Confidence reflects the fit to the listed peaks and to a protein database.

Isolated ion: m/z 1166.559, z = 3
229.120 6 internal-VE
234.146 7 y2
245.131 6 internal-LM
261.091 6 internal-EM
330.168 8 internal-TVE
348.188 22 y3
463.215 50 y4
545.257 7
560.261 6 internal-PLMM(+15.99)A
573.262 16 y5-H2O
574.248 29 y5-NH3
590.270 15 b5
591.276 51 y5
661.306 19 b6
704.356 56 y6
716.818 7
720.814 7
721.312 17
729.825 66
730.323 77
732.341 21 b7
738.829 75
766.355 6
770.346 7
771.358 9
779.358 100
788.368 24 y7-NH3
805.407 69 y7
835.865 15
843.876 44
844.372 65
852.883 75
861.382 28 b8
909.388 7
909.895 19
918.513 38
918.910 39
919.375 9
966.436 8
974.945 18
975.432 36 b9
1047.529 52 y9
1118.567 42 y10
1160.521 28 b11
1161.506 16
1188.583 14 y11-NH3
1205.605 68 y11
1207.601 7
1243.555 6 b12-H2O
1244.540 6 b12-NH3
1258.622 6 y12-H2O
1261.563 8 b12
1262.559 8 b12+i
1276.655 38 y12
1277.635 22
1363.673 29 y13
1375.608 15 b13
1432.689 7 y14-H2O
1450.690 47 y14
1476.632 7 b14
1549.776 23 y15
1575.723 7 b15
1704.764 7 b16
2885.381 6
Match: TPLMM(+15.99)AAENGQTNTVEMLVSSASAELTLQDNSK
Reliability: 55%
Other contenders: TPLM(+15.99)MAAENGQTNTVEMLVSSASAELTLQDNSK (45%)
The peaks do not settle the modification site.
Source protein: Serine/threonine-protein phosphatase 6 regulatory ankyrin repeat subunit A (ANKRD28, O15084)
Observed mass: 3496.655 Da

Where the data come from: Sample origin: Homo sapiens. Enzyme used for proteolysis: trypsin. Ion dissociation was performed by HCD.